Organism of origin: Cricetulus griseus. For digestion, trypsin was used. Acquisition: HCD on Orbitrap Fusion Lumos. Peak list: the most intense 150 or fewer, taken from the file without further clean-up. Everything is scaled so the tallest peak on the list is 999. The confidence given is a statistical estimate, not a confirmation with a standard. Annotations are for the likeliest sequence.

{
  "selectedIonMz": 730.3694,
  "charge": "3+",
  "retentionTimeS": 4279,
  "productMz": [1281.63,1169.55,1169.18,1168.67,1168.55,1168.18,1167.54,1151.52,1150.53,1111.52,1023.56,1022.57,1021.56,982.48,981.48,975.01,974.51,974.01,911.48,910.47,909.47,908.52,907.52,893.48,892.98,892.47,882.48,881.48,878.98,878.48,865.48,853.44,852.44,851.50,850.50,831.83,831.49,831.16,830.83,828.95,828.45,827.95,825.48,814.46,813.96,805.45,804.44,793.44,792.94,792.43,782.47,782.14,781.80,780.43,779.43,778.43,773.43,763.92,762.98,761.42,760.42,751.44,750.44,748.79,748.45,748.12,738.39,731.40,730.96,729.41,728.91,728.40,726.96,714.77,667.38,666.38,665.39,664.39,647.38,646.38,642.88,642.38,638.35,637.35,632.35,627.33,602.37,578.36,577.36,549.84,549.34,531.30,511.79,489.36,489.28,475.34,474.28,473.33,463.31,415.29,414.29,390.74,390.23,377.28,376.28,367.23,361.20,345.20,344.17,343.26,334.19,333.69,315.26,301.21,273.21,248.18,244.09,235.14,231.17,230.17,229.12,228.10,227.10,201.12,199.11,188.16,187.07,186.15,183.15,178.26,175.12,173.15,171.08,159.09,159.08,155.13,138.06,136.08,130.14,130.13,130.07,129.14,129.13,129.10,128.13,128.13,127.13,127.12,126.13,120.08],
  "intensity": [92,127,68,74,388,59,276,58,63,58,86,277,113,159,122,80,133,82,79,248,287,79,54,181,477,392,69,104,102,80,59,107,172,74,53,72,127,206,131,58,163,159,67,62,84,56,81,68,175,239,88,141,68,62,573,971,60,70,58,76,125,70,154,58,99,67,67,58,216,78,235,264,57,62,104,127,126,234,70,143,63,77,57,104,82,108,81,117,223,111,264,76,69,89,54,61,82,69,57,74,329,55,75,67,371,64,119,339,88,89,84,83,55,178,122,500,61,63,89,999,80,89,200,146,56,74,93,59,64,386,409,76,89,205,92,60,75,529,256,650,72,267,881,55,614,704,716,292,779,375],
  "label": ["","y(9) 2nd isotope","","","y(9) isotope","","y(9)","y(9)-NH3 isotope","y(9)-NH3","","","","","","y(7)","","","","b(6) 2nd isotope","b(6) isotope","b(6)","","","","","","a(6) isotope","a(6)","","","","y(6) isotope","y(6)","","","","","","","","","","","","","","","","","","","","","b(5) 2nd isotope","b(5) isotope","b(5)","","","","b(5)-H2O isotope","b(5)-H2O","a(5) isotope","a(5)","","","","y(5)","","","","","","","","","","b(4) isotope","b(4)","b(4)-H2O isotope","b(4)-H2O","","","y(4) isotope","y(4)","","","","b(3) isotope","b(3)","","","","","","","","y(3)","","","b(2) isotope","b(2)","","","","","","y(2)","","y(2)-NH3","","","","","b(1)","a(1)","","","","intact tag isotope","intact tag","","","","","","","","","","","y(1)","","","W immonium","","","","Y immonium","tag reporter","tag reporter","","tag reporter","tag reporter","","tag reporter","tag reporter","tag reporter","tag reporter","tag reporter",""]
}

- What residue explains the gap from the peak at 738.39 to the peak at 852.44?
  Measured gap 114.05 versus residue mass 114.04: a match to asparagine (N).

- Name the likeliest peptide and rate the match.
  [+229.1629]-ALYSNMLGEENTYLWR
Posterior probability: 99%
Also possible: none

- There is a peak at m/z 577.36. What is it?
  Peak m/z 577.36 -> b(3): the first 3 residues (ALY), charge 1+.

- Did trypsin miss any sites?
  It has none.

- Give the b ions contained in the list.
  b1, b2, b3, b4, b5 and b6.

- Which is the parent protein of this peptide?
  Solute carrier family 25 member 3 (Slc25a3, A0A8C2M651), residues 142 to 157; the same sequence is also encoded elsewhere (other genes: 2).